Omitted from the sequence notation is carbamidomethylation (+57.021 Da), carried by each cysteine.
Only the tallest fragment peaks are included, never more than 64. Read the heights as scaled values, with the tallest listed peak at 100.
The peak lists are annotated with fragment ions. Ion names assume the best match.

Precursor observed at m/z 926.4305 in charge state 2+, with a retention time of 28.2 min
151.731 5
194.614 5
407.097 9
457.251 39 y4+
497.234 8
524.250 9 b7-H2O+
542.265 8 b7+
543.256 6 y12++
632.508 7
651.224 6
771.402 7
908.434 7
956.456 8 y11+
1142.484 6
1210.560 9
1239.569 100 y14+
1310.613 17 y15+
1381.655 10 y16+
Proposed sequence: AGVGDAAAPGEGGGGGVDGPQR
Confidence in the match: 0.90
Other contenders: none
Molecular formula: C74H118N26O30; Mass error: -2.3 ppm; Share of listed intensity explained: 74%; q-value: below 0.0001; Protein: Transmembrane anterior posterior transformation protein 1 homolog (TAPT1, Q6NXT6); Residues: 2-23; Precursor neutral mass: 1850.846 Da

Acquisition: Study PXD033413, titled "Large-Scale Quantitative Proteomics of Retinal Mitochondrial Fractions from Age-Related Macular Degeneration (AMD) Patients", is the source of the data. The sample under study is from Homo sapiens. Sample details: material: retinal pigment epithelium, organelle-enriched fraction; clinical group: early AMD (Minnesota Grading System stage 2). Proteolytic enzyme: trypsin. Spectra were acquired on Orbitrap Fusion Lumos.